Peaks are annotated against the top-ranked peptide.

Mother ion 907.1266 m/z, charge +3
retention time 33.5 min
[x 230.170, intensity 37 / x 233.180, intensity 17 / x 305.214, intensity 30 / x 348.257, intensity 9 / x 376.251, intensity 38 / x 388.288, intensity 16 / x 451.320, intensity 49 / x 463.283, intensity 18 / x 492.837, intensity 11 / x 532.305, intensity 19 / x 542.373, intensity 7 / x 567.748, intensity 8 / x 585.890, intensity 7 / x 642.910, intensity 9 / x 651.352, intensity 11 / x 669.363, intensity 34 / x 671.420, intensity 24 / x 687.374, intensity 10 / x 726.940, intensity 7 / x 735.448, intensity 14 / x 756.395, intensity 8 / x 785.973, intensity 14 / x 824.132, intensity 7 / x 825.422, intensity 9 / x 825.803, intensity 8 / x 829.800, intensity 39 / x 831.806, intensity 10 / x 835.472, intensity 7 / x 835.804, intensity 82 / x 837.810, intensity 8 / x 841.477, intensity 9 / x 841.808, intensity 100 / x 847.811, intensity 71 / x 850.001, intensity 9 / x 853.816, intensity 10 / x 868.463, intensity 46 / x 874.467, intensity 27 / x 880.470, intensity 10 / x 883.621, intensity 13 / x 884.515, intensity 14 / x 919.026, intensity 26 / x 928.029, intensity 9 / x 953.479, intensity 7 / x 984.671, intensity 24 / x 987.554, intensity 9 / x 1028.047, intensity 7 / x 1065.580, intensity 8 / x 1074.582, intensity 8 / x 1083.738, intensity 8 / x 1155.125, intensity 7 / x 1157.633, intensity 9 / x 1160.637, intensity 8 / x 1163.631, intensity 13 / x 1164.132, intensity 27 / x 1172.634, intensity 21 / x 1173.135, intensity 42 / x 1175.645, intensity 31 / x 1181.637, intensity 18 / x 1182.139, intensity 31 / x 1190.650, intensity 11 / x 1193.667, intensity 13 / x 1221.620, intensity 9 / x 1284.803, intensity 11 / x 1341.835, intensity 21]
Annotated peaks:
451.32 → y1
883.62 → y2
984.67 → y3
492.84 → y3(2+)
1083.74 → y4
542.37 → y4(2+)
585.89 → y5(2+)
1284.80 → y7
642.91 → y7(2+)
1341.84 → y8
671.42 → y8(2+)
735.45 → y9(2+)
785.97 → y10(2+)
850.00 → y11(2+)
376.25 → b1
463.28 → b2
687.37 → b4
726.94 → y9-NH3(2+)
884.52 → y12-H3PO4(2+)
532.31 → b3-H2O
669.36 → b4-H2O
756.40 → b5-H3PO4
348.26 → a1
874.47 → precursor-H3PO4(3+)
305.21 → tag ion
Best match: (tmtpro)-ASSHS(ph)S(ph)QTQGGGSVTK(tmtpro)K(tmtpro)
How sure: low
Other candidates: (tmtpro)-ASS(ph)HSS(ph)QTQGGGSVTK(tmtpro)K(tmtpro) (low)
Too few site-determining ions to place the modification firmly.
From protein: Prelamin-A/C (LMNA, P02545)
Location: 402-418
Protein's organism: Homo sapiens
Observed mass: 2718.358 Da

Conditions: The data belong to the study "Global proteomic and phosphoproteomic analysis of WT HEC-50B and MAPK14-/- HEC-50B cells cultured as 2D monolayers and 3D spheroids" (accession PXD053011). Species of origin: Homo sapiens. Recorded for this sample: strain: HEC-50B; material: cells; time: 12 days culture; extract: phosphopeptides (Fe-NTA enrichment); mixed conditions: wild type and MAPK14 knockout, 2D monolayer and 3D spheroid; fraction: 1. The proteins were cleaved with trypsin. Instrument and fragmentation method: Orbitrap Exploris 480, HCD.